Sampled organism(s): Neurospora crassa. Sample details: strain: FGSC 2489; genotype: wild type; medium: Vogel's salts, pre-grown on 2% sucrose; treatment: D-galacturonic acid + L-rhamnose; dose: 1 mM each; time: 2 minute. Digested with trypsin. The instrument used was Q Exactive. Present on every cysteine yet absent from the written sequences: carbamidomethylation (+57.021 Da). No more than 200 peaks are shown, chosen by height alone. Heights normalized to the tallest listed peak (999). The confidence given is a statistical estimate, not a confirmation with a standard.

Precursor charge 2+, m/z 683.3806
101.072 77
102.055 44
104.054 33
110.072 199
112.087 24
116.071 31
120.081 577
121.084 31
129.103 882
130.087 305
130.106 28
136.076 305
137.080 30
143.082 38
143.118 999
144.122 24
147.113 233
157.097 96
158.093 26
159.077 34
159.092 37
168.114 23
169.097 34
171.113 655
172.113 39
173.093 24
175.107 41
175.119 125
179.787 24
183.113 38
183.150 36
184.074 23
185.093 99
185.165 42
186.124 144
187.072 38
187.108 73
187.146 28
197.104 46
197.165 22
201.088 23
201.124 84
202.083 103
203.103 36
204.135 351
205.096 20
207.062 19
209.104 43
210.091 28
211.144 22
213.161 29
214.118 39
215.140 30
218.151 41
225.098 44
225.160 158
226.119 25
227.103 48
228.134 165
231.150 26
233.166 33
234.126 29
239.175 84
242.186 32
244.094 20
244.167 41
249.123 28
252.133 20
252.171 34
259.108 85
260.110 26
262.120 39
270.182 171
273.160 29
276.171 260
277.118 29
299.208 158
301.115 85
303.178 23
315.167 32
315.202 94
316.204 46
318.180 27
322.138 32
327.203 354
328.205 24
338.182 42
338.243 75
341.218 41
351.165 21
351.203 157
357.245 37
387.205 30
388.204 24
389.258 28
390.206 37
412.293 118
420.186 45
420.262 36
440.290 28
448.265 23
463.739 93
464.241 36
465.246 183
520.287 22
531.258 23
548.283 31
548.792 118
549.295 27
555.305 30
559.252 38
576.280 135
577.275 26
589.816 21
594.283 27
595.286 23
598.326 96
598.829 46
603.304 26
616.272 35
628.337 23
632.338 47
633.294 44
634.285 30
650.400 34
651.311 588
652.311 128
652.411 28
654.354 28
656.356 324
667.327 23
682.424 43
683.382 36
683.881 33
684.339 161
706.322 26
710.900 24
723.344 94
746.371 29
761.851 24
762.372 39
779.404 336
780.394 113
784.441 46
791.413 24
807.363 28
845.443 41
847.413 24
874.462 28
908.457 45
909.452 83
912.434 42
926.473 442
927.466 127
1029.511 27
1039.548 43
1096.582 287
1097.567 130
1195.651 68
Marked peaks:
m/z 147.113: y1
m/z 204.135: y2
m/z 351.203: y3
m/z 465.246: y4
m/z 594.283: y5
m/z 651.311: y6
m/z 779.404: y7
m/z 390.206: y7++
m/z 926.473: y8
m/z 463.739: y8++
m/z 1039.548: y9
m/z 520.287: y9++
m/z 1096.582: y10
m/z 548.792: y10++
m/z 1195.651: y11
m/z 598.326: y11++
m/z 171.113: b2
m/z 270.182: b3
m/z 327.203: b4
m/z 440.290: b5
m/z 129.103: y1-H2O
m/z 130.087: y1-NH3
m/z 186.124: y2-H2O
m/z 187.108: y2-NH3
m/z 576.280: y5-H2O
m/z 633.294: y6-H2O
m/z 634.285: y6-NH3
m/z 762.372: y7-NH3
m/z 908.457: y8-H2O
m/z 909.452: y8-NH3
m/z 589.816: y11-NH3++
m/z 252.171: b3-H2O
m/z 143.118: a2
m/z 242.186: a3
m/z 299.208: a4
m/z 412.293: a5
m/z 683.382: precursor++
m/z 157.097: internal VG
m/z 159.077: internal GE-CO
m/z 185.165: internal LV-CO
m/z 187.072: internal GE
m/z 205.096: internal FG
m/z 213.161: internal LV
m/z 234.126: internal NF-CO
m/z 244.094: internal EN
m/z 262.120: internal NF
m/z 276.171: internal FK
m/z 301.115: internal GEN
m/z 315.167: internal KGE
m/z 318.180: internal GIF
m/z 389.258: internal IFK
m/z 102.055: imm(E)
m/z 120.081: imm(F)
m/z 121.084: imm(F) isotope
m/z 130.106: y1-H2O isotope
m/z 144.122: a2 isotope
m/z 328.205: b4 isotope
m/z 464.241: y8++ isotope
m/z 549.295: y10++ isotope
m/z 598.829: y11++ isotope
m/z 652.311: y6 isotope
m/z 683.881: precursor++ isotope
Potential peptides:
1) GLVGIFKGENFGK [very high]
Modified residues: none
Error: +1.0 ppm
Cleavages seen: 11 of 12
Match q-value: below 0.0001
Species: Neurospora crassa